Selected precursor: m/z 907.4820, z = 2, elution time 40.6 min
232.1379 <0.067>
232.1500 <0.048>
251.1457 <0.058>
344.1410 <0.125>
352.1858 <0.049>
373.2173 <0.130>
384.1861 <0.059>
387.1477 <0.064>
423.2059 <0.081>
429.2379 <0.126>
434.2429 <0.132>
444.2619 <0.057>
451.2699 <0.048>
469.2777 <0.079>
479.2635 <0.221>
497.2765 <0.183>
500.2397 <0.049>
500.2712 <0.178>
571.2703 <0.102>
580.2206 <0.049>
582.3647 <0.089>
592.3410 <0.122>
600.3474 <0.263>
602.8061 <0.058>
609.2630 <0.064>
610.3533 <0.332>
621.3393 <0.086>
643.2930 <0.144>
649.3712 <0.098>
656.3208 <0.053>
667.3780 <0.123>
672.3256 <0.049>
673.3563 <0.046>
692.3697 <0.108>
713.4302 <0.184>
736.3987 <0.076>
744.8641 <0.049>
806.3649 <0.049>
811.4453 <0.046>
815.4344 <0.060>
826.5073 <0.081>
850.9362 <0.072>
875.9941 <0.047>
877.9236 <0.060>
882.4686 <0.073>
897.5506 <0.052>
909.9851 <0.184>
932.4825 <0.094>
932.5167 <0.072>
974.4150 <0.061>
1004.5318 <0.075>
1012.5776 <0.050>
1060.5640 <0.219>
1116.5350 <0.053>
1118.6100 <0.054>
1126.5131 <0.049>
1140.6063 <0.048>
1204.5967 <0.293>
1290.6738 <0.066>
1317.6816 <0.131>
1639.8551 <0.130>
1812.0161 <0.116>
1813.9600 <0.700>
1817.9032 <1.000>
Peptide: GGPATLIGSGAPLLADTM(+15.99)R - 0.99
Mods: oxidation on M18; Elemental formula: C77H132N22O26S; Bonds covered: 10 of 18; Protein match: tRNA threonylcarbamoyl adenosine modification protein, YeaZ family (CCNA_00057, A0A0H3C4D9); Species: Caulobacter vibrioides; Measured neutral mass: 1812.949 Da; Stretches of unproven order: G1-T5, P12-L14, A15-D16, T17-M18
Interpreted peaks: {"384.1861": "b5", "423.2059": "y3", "469.2777": "a6", "479.2635": "b6-H2O", "497.2765": "b6", "582.3647": "a7", "592.3410": "b7-H2O", "602.8061": "y12++", "609.2630": "y5", "610.3533": "b7", "649.3712": "b8-H2O", "667.3780": "b8", "736.3987": "b9-H2O", "811.4453": "b10", "882.4686": "b11", "932.4825": "y8", "1060.5640": "y10", "1140.6063": "y12-CH4SO", "1204.5967": "y12", "1317.6816": "y13", "1639.8551": "b18", "1813.9600": "p"}

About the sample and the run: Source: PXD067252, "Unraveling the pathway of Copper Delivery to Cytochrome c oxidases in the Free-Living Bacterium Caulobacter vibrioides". The sample was taken from Caulobacter vibrioides NA1000. The sample: strain: NA1000; material: whole cells. For digestion, trypsin was used. Measured on timsTOF Pro.